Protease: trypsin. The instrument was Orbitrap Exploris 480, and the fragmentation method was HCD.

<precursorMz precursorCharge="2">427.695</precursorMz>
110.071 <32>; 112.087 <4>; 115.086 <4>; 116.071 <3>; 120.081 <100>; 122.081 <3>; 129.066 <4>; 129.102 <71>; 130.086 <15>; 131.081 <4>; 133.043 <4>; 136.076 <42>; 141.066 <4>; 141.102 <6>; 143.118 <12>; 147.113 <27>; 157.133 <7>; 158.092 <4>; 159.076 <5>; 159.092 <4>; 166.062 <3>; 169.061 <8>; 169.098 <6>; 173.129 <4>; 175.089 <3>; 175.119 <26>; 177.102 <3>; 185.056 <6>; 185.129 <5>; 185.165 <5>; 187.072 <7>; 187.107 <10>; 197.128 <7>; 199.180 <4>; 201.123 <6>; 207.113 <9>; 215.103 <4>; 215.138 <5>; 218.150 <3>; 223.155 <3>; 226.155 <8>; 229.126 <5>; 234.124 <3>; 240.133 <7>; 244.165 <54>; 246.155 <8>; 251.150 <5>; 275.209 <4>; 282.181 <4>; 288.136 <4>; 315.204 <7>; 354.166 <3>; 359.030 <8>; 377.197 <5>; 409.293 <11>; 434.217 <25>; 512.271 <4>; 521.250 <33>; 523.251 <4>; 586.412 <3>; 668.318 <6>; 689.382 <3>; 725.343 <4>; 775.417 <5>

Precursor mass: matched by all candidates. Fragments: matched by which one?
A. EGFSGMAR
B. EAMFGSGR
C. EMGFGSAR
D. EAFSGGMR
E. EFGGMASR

Answer: A, EGFSGMAR. Matched b and y ions stand at 8 for A, 2 for B, 3 for C, 2 for D and 3 for E.

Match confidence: very high, 99%
Matched peaks: imm R-NH3 (112.087), imm F (120.081), y1-NH3+ (158.092), a2+ (159.076), b2-H2O+ (169.061), y1+ (175.119), b2+ (187.072), y2-NH3+ (229.126), y2+ (246.155), y7-H2O++ (354.166), y3+ (377.197), y4+ (434.217), y5+ (521.250), y6+ (668.318), y7+ (725.343)